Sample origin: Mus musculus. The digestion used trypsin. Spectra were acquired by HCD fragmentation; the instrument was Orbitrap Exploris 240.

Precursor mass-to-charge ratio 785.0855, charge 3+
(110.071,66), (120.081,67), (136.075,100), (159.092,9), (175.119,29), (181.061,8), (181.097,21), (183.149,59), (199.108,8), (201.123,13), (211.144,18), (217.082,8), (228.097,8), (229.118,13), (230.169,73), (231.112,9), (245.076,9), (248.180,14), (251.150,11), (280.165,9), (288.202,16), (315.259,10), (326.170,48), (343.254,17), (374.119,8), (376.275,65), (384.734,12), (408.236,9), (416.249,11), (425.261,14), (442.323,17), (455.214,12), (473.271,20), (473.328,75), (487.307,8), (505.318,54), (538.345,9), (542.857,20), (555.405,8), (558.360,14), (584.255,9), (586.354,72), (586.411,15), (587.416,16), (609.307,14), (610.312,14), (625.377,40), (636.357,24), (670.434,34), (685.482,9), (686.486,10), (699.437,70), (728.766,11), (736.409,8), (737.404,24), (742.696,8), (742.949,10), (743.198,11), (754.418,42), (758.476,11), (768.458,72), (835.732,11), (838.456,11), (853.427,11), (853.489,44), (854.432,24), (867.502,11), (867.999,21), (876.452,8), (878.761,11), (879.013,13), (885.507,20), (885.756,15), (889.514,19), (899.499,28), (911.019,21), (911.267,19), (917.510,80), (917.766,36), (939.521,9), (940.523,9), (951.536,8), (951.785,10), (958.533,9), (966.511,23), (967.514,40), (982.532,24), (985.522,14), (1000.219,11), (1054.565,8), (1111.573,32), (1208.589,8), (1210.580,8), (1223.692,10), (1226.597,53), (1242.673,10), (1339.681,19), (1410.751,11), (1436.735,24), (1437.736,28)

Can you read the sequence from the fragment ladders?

The precursor's neutral mass is 2352.235 Da, given m/z 785.0855 and charge 3+.

The y series is read from the C-terminus and starts from water plus a proton (19.018):
y1 175.119: +156.101 = R
y2 288.202: +113.083 = L/I
y3 425.261: +137.059 = H
y4 538.345: +113.084 = L/I
y5 625.377: +87.032 = S
y6 754.418: +129.041 = E
y7 853.489: +99.071 = V
y8 982.532: +129.043 = E
y9 1111.573: +129.041 = E
y10 1226.597: +115.024 = D
y11 1339.681: +113.084 = L/I
y12 1436.735: +97.054 = P
Between the last y ion and the whole peptide (MH+): 916.51 = a gap, not read here

In the b series, reading runs from the N-terminus and begins at a proton (1.007):
b1 416.249: +415.242 = W with the terminal +229.16
b2 473.271: +57.022 = G
b3 586.354: +113.083 = L/I
b4 699.437: +113.083 = L/I
b6 917.510: +218.073 = possibly A + M(+15.99), or M + S
b ion 1242.673: +325.163 = a gap, not read here

Putting the steps together: [TMT6plex]-WGLL[218.073 Da]PLDEEVESLHLR. This is not a full sequence. L = Leu or Ile.

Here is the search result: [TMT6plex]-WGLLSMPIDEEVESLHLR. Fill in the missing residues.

- SM: calculated 218.073, observed 218.073
Total: 2352.235 Da calculated, 2352.235 Da from the precursor.

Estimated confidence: 99%
Peak identities: b6 (917.510), cleaved tag (230.169), b5-H2O (768.458), b3 (586.354), b4 (699.437), immonium H (110.071), y10 (1226.597), int PID (326.170), y7 (853.489), y6 (754.418), y5 (625.377), y9 (1111.573), y1 (175.119), b6-H2O (899.499), y12+i (1437.736), y12 (1436.735), y8 (982.532), b2 (473.271), y11 (1339.681), a6 (889.514), y2 (288.202), a3 (558.360), y3 (425.261), int PIDE (455.214), b1 (416.249), b9 (1242.673), y4 (538.345), int PIDEE (584.255), immonium W (159.092), y3-NH3 (408.236), y10-H2O (1208.589), int DEE (374.119), y6-H2O (736.409)